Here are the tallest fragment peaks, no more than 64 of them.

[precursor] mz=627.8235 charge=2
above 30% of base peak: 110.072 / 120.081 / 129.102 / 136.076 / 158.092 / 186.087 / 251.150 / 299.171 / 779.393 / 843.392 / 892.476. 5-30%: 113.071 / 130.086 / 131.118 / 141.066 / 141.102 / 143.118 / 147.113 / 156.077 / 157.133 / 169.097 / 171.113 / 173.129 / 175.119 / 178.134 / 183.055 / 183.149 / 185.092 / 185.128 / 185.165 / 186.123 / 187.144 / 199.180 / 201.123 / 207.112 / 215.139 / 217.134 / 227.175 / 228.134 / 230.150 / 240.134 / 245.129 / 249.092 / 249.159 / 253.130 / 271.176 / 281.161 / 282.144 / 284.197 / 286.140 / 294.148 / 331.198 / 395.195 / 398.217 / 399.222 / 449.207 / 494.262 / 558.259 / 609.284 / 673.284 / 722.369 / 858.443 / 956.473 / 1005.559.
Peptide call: NALLGIDYTM(+15.99)K (confidence 50%); alternatively NAIIGIDYTM(+15.99)K (confidence 50%)
The I/L forms fit the peaks equally well.
Neutral mass: 1253.632 Da
What each peak is, assuming the first:
129.102  y1-18
130.086  y1-17
136.076  immonium Y
147.113  y1
158.092  a2
186.087  b2
230.150  y2-64
271.176  a3
281.161  b3-18
282.144  b3-17
284.197  internal LLG
286.140  internal GID
294.148  y2
299.171  b3
331.198  y3-64
395.195  y3
399.222  internal LGID
494.262  y4-64
558.259  y4
609.284  y5-64
673.284  y5
722.369  y6-64
779.393  y7-64
843.392  y7
892.476  y8-64
956.473  y8
1005.559  y9-64

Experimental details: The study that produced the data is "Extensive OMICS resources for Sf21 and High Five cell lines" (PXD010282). The study covers Spodoptera frugiperda and Trichoplusia ni. Recorded for this sample: strain: Sf21; material: cells; extract: tryptic peptides, high pH reversed-phase prefractionated; method: MaxQuant Andromeda peak list, HCD FTMS. Digestion protease: trypsin. Fragments with a clear isotope pattern were recalculated as singly charged ions.